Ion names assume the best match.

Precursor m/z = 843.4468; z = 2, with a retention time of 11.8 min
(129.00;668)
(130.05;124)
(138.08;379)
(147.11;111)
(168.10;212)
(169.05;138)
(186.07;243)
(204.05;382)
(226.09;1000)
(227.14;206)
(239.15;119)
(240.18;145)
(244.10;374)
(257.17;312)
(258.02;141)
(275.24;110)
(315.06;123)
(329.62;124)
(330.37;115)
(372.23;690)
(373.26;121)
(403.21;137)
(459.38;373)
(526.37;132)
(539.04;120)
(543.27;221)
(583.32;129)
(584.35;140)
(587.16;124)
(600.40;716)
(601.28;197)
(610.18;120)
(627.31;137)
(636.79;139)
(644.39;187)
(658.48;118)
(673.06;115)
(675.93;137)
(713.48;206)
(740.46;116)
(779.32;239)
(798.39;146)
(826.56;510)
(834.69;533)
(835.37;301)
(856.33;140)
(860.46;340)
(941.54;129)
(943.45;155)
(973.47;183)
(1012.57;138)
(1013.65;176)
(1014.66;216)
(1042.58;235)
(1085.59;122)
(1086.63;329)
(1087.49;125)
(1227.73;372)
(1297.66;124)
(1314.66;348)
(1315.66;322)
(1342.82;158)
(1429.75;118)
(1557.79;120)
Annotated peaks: 147.11 = y1 +K, 275.24 = y2 +K, 372.23 = y3 +P, 543.27 = y5 +GN, 600.40 = y6 +G, 713.48 = y7 +I, 826.56 = y8 +L, 941.54 = y9 +D, 1042.58 = y10 +T, 1227.73 = y12 +AN, 1342.82 = y13 +D, 1429.75 = y14 +S, 1557.79 = y16 +GA, 186.07 = b2 +KG, 257.17 = b3 +A, 459.38 = b5 +SD, 644.39 = b7 +AN, 860.46 = b9 +TD, 973.47 = b10 +L, 1086.63 = b11 +I, 1314.66 = b14 +GGN, 526.37 = y5-NH3, 583.32 = y6-NH3, 168.10 = b2-H2O, 239.15 = b3-H2O, 240.18 = b3-NH3, 627.31 = b7-NH3, 1297.66 = b14-NH3, 834.69 = precursor-H2O²⁺, 835.37 = precursor-NH3²⁺, 373.26 = y3+i, 601.28 = y6+i, 1087.49 = b11+i, 1315.66 = b14+i
Peptide call: KGASDANTDLIGGNPKK (0.99)
Modified residues: none | Mass error: +2.7 ppm | Backbone bonds with an ion: 14 of 16 | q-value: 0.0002 | Neutral mass: 1684.879 Da | Order not fixed by the main ion series: A6-N7, G13-N14

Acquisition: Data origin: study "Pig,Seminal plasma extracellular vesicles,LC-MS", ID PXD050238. Biological source: Sus scrofa domesticus. Experimental condition: strain: Yorkshire; material: seminal plasma extracellular vesicles; extract: ultracentrifugation-isolated vesicles, urea lysis, FASP trypsin digest. enzyme=trypsin. Fragment spectra were generated by HCD and measured on Orbitrap Fusion. Fragment tolerance: 0.5 m/z.